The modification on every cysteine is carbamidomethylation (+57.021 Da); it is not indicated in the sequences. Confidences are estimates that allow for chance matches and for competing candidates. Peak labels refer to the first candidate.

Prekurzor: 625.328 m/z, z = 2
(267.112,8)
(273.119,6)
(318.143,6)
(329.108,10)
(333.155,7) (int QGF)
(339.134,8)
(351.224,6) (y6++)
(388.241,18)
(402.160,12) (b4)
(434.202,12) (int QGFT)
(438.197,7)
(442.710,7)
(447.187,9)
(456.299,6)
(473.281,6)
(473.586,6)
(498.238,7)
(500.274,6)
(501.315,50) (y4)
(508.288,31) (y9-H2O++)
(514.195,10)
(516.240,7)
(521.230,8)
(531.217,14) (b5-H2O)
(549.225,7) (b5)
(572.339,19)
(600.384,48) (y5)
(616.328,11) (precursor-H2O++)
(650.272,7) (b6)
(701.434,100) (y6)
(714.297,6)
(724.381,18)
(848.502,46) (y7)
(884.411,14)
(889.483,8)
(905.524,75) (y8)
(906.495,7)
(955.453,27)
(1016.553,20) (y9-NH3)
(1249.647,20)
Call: TDQGFTVLVNR
Probability correct: 99%
Competing matches: none in contention
Intensity explained: 64%
Protein's organism: Caulobacter vibrioides
Neutral mass: 1248.641 Da
Order not shown by the fragments: T1-Q3, L8-R11

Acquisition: The sample comes from Caulobacter vibrioides NA1000. Protease: trypsin. Note that the instrument was timsTOF Pro.